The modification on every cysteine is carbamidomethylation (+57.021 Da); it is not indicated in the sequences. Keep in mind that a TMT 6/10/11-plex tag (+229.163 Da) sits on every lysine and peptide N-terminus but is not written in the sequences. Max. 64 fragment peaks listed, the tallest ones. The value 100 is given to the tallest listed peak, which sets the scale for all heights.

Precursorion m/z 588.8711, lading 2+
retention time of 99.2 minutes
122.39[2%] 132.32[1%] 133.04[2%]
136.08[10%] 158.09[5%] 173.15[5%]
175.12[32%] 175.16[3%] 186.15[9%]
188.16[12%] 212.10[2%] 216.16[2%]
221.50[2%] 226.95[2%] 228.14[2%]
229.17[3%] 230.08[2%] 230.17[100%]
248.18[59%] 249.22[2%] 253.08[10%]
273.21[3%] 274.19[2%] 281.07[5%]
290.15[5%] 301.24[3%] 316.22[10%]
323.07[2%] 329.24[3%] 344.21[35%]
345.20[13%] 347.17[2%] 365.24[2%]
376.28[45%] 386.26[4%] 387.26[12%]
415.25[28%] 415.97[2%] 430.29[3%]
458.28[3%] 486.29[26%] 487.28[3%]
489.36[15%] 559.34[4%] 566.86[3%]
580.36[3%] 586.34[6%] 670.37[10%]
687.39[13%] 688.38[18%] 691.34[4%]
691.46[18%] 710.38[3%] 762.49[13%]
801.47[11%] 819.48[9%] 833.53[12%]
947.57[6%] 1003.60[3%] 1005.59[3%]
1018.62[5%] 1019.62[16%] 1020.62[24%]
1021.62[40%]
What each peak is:
230.17	intact tag
376.28	y1
344.21	b1
415.25	b2
486.29	b3
691.46	y4
688.38	b5
489.36	y2
762.49	y5
833.53	y6
387.26	a2
801.47	b6
316.22	a1
670.37	b5-H2O
580.36	precursor-NH3++
Call: NAATTLK - probable, 95%
PTMs: only the fixed ones; Chemical formula: C46[13C]8H95N11[15N]2O15; Calculated mass: 1175.7280 Da; Precursor error: -0.3 ppm; Source protein: A disintegrin and metalloproteinase with thrombospondin motifs 5 (ADAMTS5, Q9UNA0); Taxon: Homo sapiens; Neutral mass: 1175.728 Da

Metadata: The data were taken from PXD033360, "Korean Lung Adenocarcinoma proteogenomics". The sample originates from Homo sapiens. Sample details: material: lung tissue; clinical group: never-smoker lung adenocarcinoma without EGFR or ALK alteration; extract: tryptic peptides, high-pH reversed-phase fraction, global proteome; fraction: 7. Protease: trypsin. Spectra from Q Exactive, fragmentation method HCD.